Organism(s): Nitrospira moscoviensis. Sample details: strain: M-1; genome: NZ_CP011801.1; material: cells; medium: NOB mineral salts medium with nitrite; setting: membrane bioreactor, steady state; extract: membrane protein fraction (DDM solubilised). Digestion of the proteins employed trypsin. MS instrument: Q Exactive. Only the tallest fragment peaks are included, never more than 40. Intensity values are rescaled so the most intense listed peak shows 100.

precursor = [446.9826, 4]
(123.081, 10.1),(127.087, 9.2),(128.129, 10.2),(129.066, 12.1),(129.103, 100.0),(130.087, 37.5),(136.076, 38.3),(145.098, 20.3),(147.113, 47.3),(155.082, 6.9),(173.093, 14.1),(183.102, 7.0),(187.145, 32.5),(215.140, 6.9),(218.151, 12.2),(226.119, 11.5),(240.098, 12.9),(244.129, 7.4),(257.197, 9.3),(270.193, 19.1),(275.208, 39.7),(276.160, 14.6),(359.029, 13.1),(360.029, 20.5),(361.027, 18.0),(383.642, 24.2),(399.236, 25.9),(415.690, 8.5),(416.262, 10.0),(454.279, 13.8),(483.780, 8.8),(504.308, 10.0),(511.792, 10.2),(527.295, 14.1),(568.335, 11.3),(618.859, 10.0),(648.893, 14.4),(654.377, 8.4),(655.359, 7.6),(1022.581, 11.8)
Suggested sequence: RLEQQYEQQQHVAK
Confidence: very high, 99%
Monoisotopic mass: 1783.8965 Da | Explained intensity: 45% | Cleavages seen: 7 of 13 | Source protein: Putative Transposon Tn7 transposition protein TnsB (NITMOv2_0119, A0A0K2GJK8) | Location: 668-681 | Species: Nitrospira moscoviensis | Precursor neutral mass: 1783.901 Da | Order taken from the database: R1-L2, Y6-Q10, H11-V12
Peak annotations:
(123.081, 10.1) [?],(127.087, 9.2) [b(2)-NH3^2],(128.129, 10.2) [?],(129.066, 12.1) [?],(129.103, 100.0) [y(1)-H2O],(130.087, 37.5) [y(1)-NH3],(136.076, 38.3) [immonium Y],(145.098, 20.3) [?],(147.113, 47.3) [y(1)],(155.082, 6.9) [?],(173.093, 14.1) [?],(183.102, 7.0) [?],(187.145, 32.5) [?],(215.140, 6.9) [?],(218.151, 12.2) [y(2)],(226.119, 11.5) [?],(240.098, 12.9) [?],(244.129, 7.4) [?],(257.197, 9.3) [?],(270.193, 19.1) [b(2)],(275.208, 39.7) [?],(276.160, 14.6) [?],(359.029, 13.1) [?],(360.029, 20.5) [?],(361.027, 18.0) [?],(383.642, 24.2) [?],(399.236, 25.9) [b(3)],(415.690, 8.5) [?],(416.262, 10.0) [?],(454.279, 13.8) [y(4)],(483.780, 8.8) [?],(504.308, 10.0) [?],(511.792, 10.2) [?],(527.295, 14.1) [b(4)],(568.335, 11.3) [?],(618.859, 10.0) [?],(648.893, 14.4) [?],(654.377, 8.4) [?],(655.359, 7.6) [b(5)],(1022.581, 11.8) [?]